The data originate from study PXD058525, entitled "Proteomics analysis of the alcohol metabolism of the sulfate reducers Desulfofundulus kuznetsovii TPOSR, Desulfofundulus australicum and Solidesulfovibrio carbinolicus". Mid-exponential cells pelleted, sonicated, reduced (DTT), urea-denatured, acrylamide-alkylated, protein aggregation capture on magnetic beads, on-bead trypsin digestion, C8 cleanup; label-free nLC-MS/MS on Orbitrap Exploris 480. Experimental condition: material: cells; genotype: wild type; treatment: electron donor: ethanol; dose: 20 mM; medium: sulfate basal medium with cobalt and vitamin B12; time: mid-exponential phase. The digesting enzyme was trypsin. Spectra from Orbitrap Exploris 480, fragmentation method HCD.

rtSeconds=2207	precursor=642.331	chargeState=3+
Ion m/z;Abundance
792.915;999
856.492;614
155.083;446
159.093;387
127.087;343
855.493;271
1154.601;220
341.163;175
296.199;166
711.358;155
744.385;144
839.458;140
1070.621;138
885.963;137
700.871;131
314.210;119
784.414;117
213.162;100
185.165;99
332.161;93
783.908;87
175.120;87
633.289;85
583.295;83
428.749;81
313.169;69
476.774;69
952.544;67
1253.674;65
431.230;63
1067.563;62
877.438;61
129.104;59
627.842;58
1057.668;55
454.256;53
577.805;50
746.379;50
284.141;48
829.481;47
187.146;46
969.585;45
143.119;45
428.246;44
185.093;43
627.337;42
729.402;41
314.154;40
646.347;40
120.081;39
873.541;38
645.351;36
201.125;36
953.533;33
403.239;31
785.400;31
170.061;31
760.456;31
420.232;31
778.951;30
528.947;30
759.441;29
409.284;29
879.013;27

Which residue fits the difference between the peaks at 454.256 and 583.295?
The two peaks differ by 129.039; this matches glutamate (E), residue mass 129.043.

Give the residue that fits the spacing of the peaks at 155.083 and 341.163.
Difference 186.080, in line with tryptophan (W) (residue mass 186.079).

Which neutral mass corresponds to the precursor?
With 1.00728 as the proton mass, (m/z − 1.00728) × 3 = 1923.971 Da.

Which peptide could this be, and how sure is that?
GPWPSFVSDIKQEAAHR
Certainty: 99%

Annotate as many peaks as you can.
Imm-F = 120.081, a2 = 127.087, b2 = 155.083, Imm-W = 159.093, y1 = 175.120, internal PS = 185.093, internal PW = 284.141, a3 = 313.169, internal PSF-18 = 314.154, internal PSF = 332.161, b3 = 341.163, y7(2+) = 420.232, internal PSFV = 431.230, y4 = 454.256, y8(2+) = 476.774, y14(3+) = 528.947, y10(2+) = 577.805, y5 = 583.295, y11(2+) = 627.337, y11(2+) 13C = 627.842, internal PSFVSD = 633.289, y12(2+) = 700.871, y6 = 711.358, y13(2+) = 744.385, y14-18(2+) = 783.908, y14-17(2+) = 784.414, y14(2+) = 792.915, y7 = 839.458, y15-17(2+) = 877.438, y15(2+) = 885.963, y8 = 952.544, y9 = 1067.563, y10 = 1154.601, y11 = 1253.674